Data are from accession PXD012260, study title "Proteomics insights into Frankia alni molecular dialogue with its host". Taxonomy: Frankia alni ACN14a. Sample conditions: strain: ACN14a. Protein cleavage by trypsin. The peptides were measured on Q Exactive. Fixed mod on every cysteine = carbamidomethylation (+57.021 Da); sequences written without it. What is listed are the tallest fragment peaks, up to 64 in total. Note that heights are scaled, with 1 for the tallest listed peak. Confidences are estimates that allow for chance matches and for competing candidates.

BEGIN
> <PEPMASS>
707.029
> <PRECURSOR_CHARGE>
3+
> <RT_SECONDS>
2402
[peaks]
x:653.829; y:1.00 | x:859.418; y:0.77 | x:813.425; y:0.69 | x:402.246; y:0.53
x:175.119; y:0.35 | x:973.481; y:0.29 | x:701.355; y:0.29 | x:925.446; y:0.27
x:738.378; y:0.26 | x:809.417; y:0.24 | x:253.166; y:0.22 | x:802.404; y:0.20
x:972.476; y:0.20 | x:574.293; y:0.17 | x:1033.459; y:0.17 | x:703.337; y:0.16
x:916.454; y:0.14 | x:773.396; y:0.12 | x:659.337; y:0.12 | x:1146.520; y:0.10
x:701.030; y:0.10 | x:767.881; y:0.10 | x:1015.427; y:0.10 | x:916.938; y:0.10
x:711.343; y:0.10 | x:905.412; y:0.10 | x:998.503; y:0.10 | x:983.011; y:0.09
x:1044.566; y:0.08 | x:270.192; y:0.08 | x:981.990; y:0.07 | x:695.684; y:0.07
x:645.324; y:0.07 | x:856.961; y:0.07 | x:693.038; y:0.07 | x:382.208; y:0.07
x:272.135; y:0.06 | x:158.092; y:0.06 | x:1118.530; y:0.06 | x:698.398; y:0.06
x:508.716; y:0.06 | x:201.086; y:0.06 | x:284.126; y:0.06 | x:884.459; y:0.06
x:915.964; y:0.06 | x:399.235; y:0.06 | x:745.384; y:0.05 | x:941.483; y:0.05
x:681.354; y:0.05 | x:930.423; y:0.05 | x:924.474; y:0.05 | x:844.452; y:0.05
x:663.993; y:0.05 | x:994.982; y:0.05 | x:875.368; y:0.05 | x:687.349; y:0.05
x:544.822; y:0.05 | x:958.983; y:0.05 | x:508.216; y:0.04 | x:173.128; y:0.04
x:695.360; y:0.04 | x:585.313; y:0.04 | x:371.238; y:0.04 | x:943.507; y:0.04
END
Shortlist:
#1 LREWIDANYRVEGDLNR - 99%
PTMs: none
Molecular formula: C92H143N29O29
Matched intensity: 67%
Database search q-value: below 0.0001
Organism: Frankia alni
Precursor neutral mass: 2118.065 Da
Fragment annotation: 175.119 -> y1+, 402.246 -> y3+, 574.293 -> y5+, 703.337 -> y6+, 802.404 -> y7+, 653.829 -> y11++, 711.343 -> y12++, 767.881 -> y13++, 925.446 -> y15++, 270.192 -> b2+, 399.235 -> b3+, 585.313 -> b4+, 698.398 -> b5+, 813.425 -> b6+, 884.459 -> b7+, 998.503 -> b8+, 659.337 -> b10++, 773.396 -> b12++, 859.418 -> b14++, 915.964 -> b15++, 158.092 -> y1-NH3+, 272.135 -> y2-NH3+, 941.483 -> y8-NH3+, 916.938 -> y15-NH3++, 994.982 -> y16-NH3++, 253.166 -> b2-NH3+, 382.208 -> b3-NH3+, 371.238 -> a3+, 701.030 -> prec-H2O+++, 701.355 -> prec-NH3+++